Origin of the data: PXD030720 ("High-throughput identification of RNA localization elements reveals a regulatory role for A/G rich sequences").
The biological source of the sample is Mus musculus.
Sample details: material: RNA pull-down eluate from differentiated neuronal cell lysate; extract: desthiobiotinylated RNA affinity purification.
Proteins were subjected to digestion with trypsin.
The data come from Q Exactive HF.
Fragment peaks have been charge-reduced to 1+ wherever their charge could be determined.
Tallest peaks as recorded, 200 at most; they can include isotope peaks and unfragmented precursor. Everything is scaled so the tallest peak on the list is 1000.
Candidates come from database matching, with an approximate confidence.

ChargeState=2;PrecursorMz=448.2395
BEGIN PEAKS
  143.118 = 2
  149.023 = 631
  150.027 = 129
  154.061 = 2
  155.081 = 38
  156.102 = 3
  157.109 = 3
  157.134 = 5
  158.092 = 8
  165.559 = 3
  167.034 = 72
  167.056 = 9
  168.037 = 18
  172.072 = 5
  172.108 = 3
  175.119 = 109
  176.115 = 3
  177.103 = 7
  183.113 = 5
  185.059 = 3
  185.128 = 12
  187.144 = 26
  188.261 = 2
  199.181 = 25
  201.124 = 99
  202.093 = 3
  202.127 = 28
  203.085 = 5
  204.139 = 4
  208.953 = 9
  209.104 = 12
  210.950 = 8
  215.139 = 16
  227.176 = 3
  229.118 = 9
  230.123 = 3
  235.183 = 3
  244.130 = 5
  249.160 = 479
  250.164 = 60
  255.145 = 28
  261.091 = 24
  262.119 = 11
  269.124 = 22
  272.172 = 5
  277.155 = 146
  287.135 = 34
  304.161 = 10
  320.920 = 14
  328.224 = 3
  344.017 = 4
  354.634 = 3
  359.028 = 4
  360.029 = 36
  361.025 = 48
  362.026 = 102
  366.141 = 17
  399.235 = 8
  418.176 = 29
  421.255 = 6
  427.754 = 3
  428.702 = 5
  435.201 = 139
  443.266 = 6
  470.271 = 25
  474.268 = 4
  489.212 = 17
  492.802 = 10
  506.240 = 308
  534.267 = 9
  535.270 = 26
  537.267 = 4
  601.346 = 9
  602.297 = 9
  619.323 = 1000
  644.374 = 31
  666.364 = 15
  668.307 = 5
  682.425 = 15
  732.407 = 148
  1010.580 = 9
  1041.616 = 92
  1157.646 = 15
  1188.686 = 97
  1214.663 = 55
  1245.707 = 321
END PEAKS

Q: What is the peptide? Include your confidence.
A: YLLAMER (high)

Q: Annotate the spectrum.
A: y5 (619.323); a2 (249.160); y4 (506.240); y6 (732.407); b2 (277.155); y3 (435.201); y1 (175.119); a2+i (250.164); y2-NH3 (287.135); y3-NH3 (418.176); int(LL-CO) (199.181); int(ME) (261.091); y4-NH3 (489.212); int(LA) (185.128); y2 (304.161); y5-NH3 (602.297); y1-NH3 (158.092); b4-H2O (443.266); int(LA-CO) (157.134); int(AM) (203.085); int(LL) (227.176); y1-H2O (157.109)

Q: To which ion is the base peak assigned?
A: The ion y5 gives the peak at m/z 619.323; it corresponds to the last 5 residues (LAMER), charge 1+.